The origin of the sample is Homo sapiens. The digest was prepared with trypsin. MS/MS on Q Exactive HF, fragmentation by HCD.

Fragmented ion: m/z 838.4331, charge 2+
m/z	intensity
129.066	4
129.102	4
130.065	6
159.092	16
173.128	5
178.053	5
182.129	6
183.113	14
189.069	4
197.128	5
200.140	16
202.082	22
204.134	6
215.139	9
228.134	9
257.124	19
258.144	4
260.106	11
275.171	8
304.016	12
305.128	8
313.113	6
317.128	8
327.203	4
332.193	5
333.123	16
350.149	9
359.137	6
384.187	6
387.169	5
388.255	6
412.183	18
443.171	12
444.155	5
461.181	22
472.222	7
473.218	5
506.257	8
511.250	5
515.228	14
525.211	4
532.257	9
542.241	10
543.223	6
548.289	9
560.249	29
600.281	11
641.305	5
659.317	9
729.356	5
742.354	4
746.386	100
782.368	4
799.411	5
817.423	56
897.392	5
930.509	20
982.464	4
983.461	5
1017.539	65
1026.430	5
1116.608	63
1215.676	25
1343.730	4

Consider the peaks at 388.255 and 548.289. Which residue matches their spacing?
Between the peaks lies a gap of 160.034, matching cysteine (C) with carbamidomethylation, for which the residue mass is 160.031.

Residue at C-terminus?
Lysine, i.e. K.

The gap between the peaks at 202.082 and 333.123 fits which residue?
It works out to 131.041, which fits methionine (M) (residue mass 131.040).

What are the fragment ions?
275.17: y2, 388.26: y3, 548.29: y4, 746.39: y6, 817.42: y7, 930.51: y8, 1017.54: y9, 1116.61: y10, 1215.68: y11, 1343.73: y12, 202.08: b3, 333.12: b4, 461.18: b5, 560.25: b6, 659.32: b7, 129.10: y1-H2O, 258.14: y2-NH3, 729.36: y6-NH3, 799.41: y7-H2O, 443.17: b5-H2O, 444.16: b5-NH3, 542.24: b6-H2O, 543.22: b6-NH3, 641.31: b7-H2O, 305.13: a4, 532.26: a6, 189.07: int(GM), 200.14: int(QV-CO), 228.13: int(QV), 260.11: int(MQ), 317.13: int(GMQ), 327.20: int(QVV), 359.14: int(PTC(cam)), 472.22: int(PTC(cam)L), 600.28: int(PTC(cam)LQ)

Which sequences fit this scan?
SGGMQVVSLAPTC(cam)LQK, 0.99